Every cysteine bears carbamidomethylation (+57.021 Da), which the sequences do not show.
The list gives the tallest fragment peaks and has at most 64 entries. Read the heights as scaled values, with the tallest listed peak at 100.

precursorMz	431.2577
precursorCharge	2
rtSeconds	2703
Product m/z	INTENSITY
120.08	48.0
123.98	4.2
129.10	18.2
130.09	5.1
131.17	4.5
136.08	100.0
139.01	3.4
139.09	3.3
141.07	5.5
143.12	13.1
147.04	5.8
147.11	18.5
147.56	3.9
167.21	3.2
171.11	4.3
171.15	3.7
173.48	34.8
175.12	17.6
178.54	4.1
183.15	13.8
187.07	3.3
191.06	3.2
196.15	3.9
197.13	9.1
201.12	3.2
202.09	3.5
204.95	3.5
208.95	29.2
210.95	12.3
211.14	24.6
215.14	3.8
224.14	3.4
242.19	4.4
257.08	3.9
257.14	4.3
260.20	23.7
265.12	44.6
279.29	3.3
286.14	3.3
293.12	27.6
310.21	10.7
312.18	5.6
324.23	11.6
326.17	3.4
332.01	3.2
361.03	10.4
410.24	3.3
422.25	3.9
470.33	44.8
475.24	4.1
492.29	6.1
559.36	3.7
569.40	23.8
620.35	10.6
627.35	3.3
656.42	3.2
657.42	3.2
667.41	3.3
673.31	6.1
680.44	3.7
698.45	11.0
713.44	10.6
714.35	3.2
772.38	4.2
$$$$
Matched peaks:
mz,ion
147.11,y1
260.20,y2
470.33,y4
569.40,y5
698.45,y6
293.12,b2
129.10,y1-H2O
130.09,y1-NH3
242.19,y2-H2O
680.44,y6-H2O
265.12,a2
183.15,int(PI-CO)
197.13,int(VP)
211.14,int(PI)
310.21,int(VPI)
324.23,int(PII)
326.17,int(EVP)
136.08,imm(Y)
Peptide matches: {"YEVPIIK": "secure, 99%"}
Calculated mass: 860.5008 Da
Mass error: +0.1 ppm
Share of listed intensity explained: 55%
Backbone bonds with an ion: 5 of 6
Taxon: Nitratidesulfovibrio vulgaris
Residues the ladder does not order: P4-I5

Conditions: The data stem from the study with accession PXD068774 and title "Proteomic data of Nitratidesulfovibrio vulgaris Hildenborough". The sample material stems from Nitratidesulfovibrio vulgaris str. Hildenborough. Recorded for this sample: strain: Hildenborough DSM 644; material: whole cell pellet; treatment: no sulfamethoxazole; dose: 0 µM; medium: hydrogen, acetate, sulfate; time: day 31, late stationary phase; extract: tryptic digest of crude extract. Enzymatic digestion was performed using trypsin. Instrument: Orbitrap Fusion; fragmentation: HCD.